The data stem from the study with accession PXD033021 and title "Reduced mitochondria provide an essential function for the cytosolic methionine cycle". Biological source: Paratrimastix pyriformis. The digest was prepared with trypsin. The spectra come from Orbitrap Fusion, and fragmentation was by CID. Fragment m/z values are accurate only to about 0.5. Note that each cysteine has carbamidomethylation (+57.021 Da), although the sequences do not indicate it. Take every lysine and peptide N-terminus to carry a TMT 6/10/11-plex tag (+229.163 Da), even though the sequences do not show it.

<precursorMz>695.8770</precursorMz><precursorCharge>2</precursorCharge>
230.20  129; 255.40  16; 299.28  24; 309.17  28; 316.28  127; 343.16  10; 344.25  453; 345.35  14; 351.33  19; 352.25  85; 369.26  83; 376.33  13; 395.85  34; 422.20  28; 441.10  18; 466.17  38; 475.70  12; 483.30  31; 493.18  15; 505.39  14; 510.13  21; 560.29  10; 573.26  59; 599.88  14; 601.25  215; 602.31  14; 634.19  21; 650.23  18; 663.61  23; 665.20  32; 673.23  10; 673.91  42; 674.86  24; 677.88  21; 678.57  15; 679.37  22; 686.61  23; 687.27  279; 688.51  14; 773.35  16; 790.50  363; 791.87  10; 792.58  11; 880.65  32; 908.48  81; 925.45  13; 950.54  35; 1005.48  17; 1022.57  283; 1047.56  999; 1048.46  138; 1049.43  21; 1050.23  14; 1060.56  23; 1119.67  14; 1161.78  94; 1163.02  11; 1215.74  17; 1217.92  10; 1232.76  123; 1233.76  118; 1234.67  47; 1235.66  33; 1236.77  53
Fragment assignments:
369.26	y3+
483.30	y4+
790.50	y7+
395.85	y7++
950.54	y8+
1047.56	y9+
344.25	b1+
601.25	b3+
908.48	b6+
1022.57	b7+
352.25	y3-NH3+
316.28	a1+
573.26	a3+
602.31	b3+ isotope
1048.46	y9+ isotope
Candidate: NPCPPINPPR, very strong
Molecular formula: C58[13C]4H100N17[15N]O16S
Calculated mass: 1389.7390 Da
Intensity explained: 65%
Cleavages seen: 5 of 9
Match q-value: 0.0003
Protein match: NADH:flavin oxidoreductase (PAPYR_4020, A0ABQ8UNS5)
Location: 87-96
Residues whose order the peaks leave open: P4-I6, P8-R10